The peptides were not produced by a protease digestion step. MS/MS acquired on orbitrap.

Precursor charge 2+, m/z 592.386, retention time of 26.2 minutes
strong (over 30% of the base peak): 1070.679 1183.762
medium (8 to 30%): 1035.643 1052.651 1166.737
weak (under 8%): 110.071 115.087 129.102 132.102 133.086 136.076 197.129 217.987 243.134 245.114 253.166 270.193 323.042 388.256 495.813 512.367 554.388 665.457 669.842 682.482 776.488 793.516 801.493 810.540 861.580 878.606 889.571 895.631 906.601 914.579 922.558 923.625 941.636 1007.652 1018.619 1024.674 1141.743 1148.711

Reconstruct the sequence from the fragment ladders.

The precursor is at m/z 592.386, its charge is 2+, and its neutral mass is 1182.757 Da.

y ladder, read from the C-terminal end, beginning with water plus a proton (19.018):
y1 132.102: +113.084 = L/I
y 914.579: +782.477 = an open gap
y 1070.679: +156.100 = R
Whole peptide (MH+) minus the last y ion: 113.09 = L/I

The b ladder begins at 1.007 (a proton) and is read from the N-terminus:
b2 270.193: +269.186 = a mass that would fit L/I + R
b4 554.388: +284.195 = a mass that would fit K + R
b5 682.482: +128.094 = K
b6 810.540: +128.058 = Q
b7 923.625: +113.085 = L/I
Mass difference, last b ion to MH+ minus H2O: 242.13 = a mass that would fit E + L/I, or K + N

Given the precursor mass, the b ion at 923.625 and the y ion at 132.102 break bonds that are 129.04 apart: E

Together the steps give LR<gap 284.195>KQLEL, with each open stretch written as its mass. Any L could be I.

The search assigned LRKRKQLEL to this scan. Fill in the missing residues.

284.195 Da is KR, whose residues add up to 284.196.
Peptide mass: 1182.756 Da (calculated).

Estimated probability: 99%
Marked peaks:
132.102 y1 +L
914.579 y7
1070.679 y8 +R
270.193 b2 +LR
554.388 b4 +KR
682.482 b5 +K
810.540 b6 +Q
923.625 b7 +L
243.134 y2-H2O
253.166 b2-NH3
665.457 b5-NH3
793.516 b6-NH3
906.601 b7-NH3
1035.643 b8-NH3
895.631 a7
1183.762 prec